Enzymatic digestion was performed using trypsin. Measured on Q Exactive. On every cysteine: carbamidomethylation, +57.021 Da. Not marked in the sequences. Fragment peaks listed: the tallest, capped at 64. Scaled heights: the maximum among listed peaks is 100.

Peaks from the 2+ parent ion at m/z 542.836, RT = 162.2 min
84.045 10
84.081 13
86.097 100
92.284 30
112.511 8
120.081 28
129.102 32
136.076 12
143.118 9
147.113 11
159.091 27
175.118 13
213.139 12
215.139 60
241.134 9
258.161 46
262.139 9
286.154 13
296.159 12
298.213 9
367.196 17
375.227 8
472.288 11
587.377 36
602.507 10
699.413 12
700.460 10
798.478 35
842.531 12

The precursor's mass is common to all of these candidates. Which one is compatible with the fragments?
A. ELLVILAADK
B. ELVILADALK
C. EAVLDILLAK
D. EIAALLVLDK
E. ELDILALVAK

D
Matched fragment ions of the b and y series: 3 for A, 2 for B, 1 for C, 6 for D and 2 for E.

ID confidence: 99%
Matched peaks:
84.045  Imm-E-H2O
84.081  Imm-K-NH3
86.097  Imm-L/I
129.102  y1-H2O
147.113  y1
215.139  a2
262.139  y2
296.159  b3-H2O
298.213  int. ALL
367.196  b4-H2O
375.227  y3
587.377  y5
700.460  y6
842.531  y8